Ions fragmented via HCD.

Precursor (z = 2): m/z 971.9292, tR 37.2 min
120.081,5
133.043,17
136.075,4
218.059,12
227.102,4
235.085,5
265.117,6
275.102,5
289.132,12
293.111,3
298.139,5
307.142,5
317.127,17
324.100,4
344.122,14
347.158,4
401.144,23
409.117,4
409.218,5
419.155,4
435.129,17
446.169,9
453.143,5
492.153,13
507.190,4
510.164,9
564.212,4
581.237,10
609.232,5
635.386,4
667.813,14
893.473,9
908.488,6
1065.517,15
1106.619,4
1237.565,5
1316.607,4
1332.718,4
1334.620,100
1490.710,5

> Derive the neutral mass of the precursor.
In daltons, 1941.844, from (m/z − 1.00728) × 2.

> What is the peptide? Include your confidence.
{"EYC(+57.02)GVPGDGDEELLRFS": 0.99}

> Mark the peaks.
m/z 409.218: y3 +RFS
m/z 635.386: y5 +LL
m/z 893.473: y7 +EE
m/z 1065.517: y9 +GD
m/z 1237.565: y11 +GD
m/z 1334.620: y12 +P
m/z 667.813: y12^2
m/z 1490.710: y14 +GV
m/z 293.111: b2 +EY
m/z 453.143: b3 +C(+57.02)
m/z 510.164: b4 +G
m/z 609.232: b5 +V
m/z 1316.607: y12-H2O
m/z 275.102: b2-H2O
m/z 435.129: b3-H2O
m/z 492.153: b4-H2O
m/z 265.117: a2
m/z 581.237: a5
m/z 218.059: internal C(+57.02)G
m/z 317.127: internal C(+57.02)GV
m/z 324.100: internal YC(+57.02)
m/z 120.081: F immonium
m/z 133.043: C(cam) immonium
m/z 136.075: Y immonium